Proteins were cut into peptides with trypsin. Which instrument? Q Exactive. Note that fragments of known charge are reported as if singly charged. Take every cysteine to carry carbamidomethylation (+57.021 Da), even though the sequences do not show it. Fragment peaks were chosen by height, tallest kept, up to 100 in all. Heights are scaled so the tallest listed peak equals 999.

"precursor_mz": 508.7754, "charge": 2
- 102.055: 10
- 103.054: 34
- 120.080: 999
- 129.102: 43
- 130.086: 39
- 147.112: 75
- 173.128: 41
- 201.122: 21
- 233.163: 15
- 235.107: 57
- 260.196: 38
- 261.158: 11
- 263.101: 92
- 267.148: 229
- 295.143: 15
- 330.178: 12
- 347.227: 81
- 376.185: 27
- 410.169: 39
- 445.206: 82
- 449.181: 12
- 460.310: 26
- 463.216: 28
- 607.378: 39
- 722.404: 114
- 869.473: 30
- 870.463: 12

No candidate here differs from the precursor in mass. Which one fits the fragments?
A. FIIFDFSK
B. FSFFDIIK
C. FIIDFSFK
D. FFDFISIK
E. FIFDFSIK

Answer: D, FFDFISIK.

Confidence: high
Fragment matches: y1+ +K at 147.112, y2+ +I at 260.196, y3+ +S at 347.227, y4+ +I at 460.310, y5+ +F at 607.378, y6+ +D at 722.404, y7+ +F at 869.473, b2+ +FF at 295.143, b3+ +D at 410.169, y1-H2O+ at 129.102, y1-NH3+ at 130.086, a2+ at 267.148, int. IS-CO at 173.128, int. IS at 201.122, int. FI-CO at 233.163, int. FD-CO at 235.107, int. FI at 261.158, int. FD at 263.101, int. DFI at 376.185, int. DFIS at 463.216, imm F at 120.080